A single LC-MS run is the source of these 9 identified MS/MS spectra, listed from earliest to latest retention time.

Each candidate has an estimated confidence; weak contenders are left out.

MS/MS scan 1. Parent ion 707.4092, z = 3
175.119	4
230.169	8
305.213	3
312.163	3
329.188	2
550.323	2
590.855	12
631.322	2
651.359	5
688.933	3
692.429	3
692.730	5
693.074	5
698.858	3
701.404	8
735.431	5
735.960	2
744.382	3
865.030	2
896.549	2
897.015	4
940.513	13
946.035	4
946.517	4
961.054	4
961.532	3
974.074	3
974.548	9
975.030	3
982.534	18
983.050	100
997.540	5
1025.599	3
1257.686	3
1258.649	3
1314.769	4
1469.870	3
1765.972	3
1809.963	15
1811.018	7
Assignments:
175.119 y1
305.213 tag ion
312.163 y3-NH3
329.188 y3
550.323 b3
590.855 b6++
631.322 y6
651.359 b4
688.933 b8++
701.404 prec-H2O+++
735.431 y11++
744.382 y7
940.513 y9
1469.870 y11
Matches: {"[TMTpro]-SGTTPK[TMTpro]PVINSTPGR": "99%"}

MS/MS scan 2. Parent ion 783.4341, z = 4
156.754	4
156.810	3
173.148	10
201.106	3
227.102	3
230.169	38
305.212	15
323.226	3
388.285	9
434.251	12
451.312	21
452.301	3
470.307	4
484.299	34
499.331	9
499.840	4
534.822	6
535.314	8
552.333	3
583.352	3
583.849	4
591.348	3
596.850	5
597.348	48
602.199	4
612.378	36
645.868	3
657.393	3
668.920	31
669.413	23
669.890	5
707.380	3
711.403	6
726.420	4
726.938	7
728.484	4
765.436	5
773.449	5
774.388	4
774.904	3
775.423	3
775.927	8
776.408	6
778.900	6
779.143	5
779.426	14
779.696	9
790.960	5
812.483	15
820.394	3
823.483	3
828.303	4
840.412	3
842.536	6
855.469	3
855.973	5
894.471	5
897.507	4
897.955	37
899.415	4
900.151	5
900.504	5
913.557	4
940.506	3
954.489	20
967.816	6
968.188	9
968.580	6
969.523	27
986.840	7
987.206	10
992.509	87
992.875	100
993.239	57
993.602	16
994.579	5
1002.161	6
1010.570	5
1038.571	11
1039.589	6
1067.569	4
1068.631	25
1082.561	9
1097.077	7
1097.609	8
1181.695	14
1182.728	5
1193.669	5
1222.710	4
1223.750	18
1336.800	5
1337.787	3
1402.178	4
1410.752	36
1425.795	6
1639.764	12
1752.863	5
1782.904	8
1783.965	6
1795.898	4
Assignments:
305.212 tag ion
434.251 b1
451.312 y1
484.299 b3++
499.331 y3++
535.314 b2
597.348 b5++
612.378 y5++
645.868 b6++
668.920 y6++
711.403 b7++
726.420 y7++
775.927 b8++
790.960 y8++
855.469 y9++
855.973 y9++ 13C
897.955 b10++
954.489 b11++
969.523 y11++
1082.561 y13++
1193.669 b5
1223.750 y5
Matches: {"[TMTpro]-ETK[TMTpro]PEPMEEDLPENK[TMTpro]K[TMTpro]": "99%"}

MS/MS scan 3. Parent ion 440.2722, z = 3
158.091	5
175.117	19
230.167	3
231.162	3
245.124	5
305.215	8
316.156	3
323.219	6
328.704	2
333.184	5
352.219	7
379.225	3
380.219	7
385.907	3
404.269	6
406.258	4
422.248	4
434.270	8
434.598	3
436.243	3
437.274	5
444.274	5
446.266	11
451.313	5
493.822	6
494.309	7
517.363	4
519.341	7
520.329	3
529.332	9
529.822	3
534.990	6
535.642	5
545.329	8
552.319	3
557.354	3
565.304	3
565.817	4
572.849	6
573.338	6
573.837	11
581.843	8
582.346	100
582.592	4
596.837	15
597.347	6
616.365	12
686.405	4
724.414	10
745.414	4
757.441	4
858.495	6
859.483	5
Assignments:
158.091 y1-NH3
175.117 y1
231.162 b1++
245.124 y2-NH3
316.156 y3-NH3
333.184 y3
352.219 b3++
379.225 b4-NH3++
434.270 prec-H2O+++
434.598 prec-NH3+++
437.274 b5++
446.266 y4
493.822 b6++
520.329 b7-H2O++
529.332 b7++
545.329 y5
572.849 b8++
616.365 y6
686.405 b3-NH3
745.414 y7
757.441 b4-NH3
858.495 y8
Matches: {"[TMTpro]-RLEAVLASR": "99%"}

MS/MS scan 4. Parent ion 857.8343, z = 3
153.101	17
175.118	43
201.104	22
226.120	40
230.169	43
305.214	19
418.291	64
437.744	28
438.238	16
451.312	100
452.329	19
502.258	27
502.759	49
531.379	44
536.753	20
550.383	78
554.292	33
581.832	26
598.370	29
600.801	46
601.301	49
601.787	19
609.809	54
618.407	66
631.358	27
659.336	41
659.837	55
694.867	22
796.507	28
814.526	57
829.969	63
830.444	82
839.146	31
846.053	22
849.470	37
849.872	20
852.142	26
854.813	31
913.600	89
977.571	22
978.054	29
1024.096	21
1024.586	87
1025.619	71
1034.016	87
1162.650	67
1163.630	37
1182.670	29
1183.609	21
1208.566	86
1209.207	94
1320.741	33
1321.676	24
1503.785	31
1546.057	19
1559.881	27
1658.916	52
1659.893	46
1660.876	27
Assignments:
175.118 y1
305.214 tag ion
418.291 b1
531.379 b2
581.832 y7++
618.407 b3
814.526 b5
829.969 y12++
913.600 b6
977.571 y15++
1162.650 y7
1320.741 y9
1658.916 y12
Matches: {"[TMTpro]-LLSPVVPQISAPQSNK[TMTpro]ER": "90%"}

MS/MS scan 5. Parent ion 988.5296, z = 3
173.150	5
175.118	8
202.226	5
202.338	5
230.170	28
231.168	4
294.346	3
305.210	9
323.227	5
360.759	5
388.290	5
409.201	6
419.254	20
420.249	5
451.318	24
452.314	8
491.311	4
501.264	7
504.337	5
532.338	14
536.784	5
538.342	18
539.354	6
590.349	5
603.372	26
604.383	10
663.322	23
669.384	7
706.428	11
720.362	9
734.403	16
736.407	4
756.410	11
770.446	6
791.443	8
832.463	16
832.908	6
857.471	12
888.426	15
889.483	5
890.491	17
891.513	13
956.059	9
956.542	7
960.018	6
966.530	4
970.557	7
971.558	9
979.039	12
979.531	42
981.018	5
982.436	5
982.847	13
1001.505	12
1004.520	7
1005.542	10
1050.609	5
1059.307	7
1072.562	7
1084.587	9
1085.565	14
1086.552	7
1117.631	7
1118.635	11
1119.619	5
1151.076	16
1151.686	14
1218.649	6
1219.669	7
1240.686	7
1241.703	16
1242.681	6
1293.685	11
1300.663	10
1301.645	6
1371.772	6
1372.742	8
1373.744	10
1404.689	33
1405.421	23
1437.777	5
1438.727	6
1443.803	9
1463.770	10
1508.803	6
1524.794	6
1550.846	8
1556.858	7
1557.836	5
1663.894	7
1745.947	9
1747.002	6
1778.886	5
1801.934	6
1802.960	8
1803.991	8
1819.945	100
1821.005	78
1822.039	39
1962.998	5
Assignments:
175.118 y1
305.210 tag ion
360.759 y3++
419.254 b2
663.322 b4
720.362 b5
832.463 y12++
888.426 b7
982.847 prec-NH3+++
1001.505 b8
1050.609 y6
1072.562 b9
1293.685 y8
1300.663 b11
1550.846 y11
1557.836 b14
1663.894 y12
Matches: {"[TMTpro]-GGEDGPAIAIDLSGINETNDLK[TMTpro]R": "90%"}
Looks chimeric with: [TMTpro]-NLAMGVNLTSMSK[TMTpro] (2+), giving y1 451.318, b2 532.338, b3 603.372, y3 669.384, y5 857.471, y6 970.557, y7 1084.587, b8 1117.631, y9 1240.686

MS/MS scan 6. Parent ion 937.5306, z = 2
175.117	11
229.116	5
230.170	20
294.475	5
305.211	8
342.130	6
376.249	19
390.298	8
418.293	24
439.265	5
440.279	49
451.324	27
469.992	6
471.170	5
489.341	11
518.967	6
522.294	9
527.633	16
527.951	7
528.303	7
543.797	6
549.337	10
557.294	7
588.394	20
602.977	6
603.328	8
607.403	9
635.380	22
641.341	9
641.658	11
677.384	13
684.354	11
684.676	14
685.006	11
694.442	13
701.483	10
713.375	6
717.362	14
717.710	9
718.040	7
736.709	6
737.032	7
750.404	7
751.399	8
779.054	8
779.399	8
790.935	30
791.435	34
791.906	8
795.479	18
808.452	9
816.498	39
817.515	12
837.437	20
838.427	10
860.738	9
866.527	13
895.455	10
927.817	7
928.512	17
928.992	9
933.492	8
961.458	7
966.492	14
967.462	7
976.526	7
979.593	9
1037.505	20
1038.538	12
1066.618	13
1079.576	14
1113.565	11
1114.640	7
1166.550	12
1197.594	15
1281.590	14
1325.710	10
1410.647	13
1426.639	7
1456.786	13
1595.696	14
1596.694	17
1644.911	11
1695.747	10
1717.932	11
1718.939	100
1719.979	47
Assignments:
305.211 tag ion
390.298 a1
418.293 b1
451.324 y1
549.337 b2
607.403 y3
677.384 b3
694.442 y4
795.479 y5
808.452 b4
866.527 y6
895.455 b5
928.512 prec-H2O++
979.593 y7
1066.618 y8
1079.576 b7
1325.710 y10
1456.786 y11
Matches: {"[TMTpro]-LMQMSLATSGVK[TMTpro]": "90%"}

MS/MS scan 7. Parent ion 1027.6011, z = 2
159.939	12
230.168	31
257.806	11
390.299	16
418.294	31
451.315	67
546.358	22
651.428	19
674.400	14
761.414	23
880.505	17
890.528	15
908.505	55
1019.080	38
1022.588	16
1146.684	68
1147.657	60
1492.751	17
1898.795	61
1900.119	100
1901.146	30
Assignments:
390.299 a1
418.294 b1
451.315 y1
651.428 y3
880.505 a5
908.505 b5
1019.080 prec-NH3++
1146.684 y8
Matches: {"[TMTpro]-LQQSFPGIEVTVK[TMTpro]": "90%"}

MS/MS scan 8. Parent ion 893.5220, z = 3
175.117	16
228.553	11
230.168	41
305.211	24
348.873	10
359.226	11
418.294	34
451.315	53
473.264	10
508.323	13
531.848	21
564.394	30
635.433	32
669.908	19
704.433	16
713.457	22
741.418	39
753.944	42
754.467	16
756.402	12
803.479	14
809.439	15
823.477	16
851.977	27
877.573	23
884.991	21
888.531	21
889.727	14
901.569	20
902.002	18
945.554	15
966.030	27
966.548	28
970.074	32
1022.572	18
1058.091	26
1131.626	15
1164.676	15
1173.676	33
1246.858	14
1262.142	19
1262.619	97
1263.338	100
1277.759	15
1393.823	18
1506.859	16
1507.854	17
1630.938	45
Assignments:
305.211 tag ion
451.315 y1
508.323 y7-H2O++
564.394 y2
635.433 y3
669.908 b6++
851.977 b10++
966.030 b12++
1022.572 b13++
1058.091 b14++
Matches: {"[TMTpro]-K[TMTpro]EPVYLSGYGVELAIK[TMTpro]": "99%"}

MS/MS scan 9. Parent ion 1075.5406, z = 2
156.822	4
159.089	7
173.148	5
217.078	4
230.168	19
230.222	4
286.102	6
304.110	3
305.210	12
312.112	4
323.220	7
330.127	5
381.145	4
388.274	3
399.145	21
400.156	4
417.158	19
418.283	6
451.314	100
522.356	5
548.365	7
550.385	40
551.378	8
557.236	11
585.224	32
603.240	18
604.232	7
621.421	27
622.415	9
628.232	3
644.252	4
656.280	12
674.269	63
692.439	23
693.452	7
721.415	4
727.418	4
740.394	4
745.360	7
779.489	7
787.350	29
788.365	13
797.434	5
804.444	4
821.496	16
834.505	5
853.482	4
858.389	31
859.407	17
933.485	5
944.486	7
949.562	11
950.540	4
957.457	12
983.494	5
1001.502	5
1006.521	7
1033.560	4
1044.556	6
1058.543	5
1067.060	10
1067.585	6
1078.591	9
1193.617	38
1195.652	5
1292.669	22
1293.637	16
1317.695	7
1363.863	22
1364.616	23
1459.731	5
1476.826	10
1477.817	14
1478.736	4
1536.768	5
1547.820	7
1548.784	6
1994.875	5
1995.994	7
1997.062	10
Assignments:
159.089 immonium W
217.078 TD internal
286.102 TDS-H2O internal
304.110 TDS internal
305.210 tag ion
312.112 b3-H2O
330.127 b3
399.145 b4-H2O
417.158 b4
451.314 y1
550.385 y2
585.224 b5-H2O
603.240 b5
621.421 y3
674.269 b6
787.350 b7
821.496 y5
858.389 b8
949.562 y6
957.457 b9
1078.591 y7
1193.617 y8
1292.669 y9
1476.826 y11
1477.817 y11 13C
1547.820 y12
Matches: {"[Acetyl]-ATDSWALAVDEQEAAVK[TMTpro]": "99%"}

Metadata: Organisms in this study: Homo sapiens and Bos taurus. Sample conditions: strain: Expi293; material: cell line tryptic peptides; treatment: Tris quench. Protein cleavage by trypsin. For these measurements the instrument was Orbitrap Ascend and fragmentation was done by HCD.